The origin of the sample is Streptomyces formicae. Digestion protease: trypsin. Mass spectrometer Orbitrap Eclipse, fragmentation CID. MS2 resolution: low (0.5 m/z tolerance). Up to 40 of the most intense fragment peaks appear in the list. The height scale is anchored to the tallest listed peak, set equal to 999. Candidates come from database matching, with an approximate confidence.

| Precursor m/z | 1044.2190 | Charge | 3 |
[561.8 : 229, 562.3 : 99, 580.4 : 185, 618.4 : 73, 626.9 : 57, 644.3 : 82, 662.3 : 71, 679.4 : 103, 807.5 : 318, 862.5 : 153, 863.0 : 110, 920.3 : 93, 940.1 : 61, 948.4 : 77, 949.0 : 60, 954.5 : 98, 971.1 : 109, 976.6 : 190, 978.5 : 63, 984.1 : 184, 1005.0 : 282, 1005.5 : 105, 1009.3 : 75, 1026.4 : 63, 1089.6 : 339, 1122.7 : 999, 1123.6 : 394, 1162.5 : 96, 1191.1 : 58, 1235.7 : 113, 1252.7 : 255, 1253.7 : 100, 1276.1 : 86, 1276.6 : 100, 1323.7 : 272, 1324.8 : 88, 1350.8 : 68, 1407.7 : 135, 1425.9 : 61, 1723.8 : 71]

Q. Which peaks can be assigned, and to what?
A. 580.4 y(2) +EK[TMTpro]; 679.4 y(3) +V; 807.5 y(5) +GA; 954.5 y(6) +F; 1122.7 y(8) +PA; 561.8 y(8)^2+; 1235.7 y(9) +L; 618.4 y(9)^2+; 1350.8 y(10) +D; 1407.7 y(11) +G; 976.6 b(7); 1089.6 b(8) +L; 1252.7 b(9) +Y; 626.9 b(9)^2+; 1323.7 b(10) +A; 1723.8 b(14); 862.5 b(14)^2+; 1005.0 b(17)^2+ +GDL; 1191.1 b(21)^2+; 1276.6 b(23)^2+ +AV; 644.3 b(4)-NH3; 562.3 a(3) or y(2)-H2O; 1123.6 y(8) isotope; 1253.7 b(9) isotope; 1324.8 b(10) isotope

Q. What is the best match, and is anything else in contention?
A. [TMTpro]-EVGAESVLYAGDDLGDLPAFGAVEK[TMTpro]
ID confidence: secure, 99%

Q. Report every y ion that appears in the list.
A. y2, y3, y5, y6, y8, y9, y10 and y11.

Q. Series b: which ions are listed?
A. b7, b8, b9, b10, b14, b17, b21 and b23.

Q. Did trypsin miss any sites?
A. Missed cleavages: none.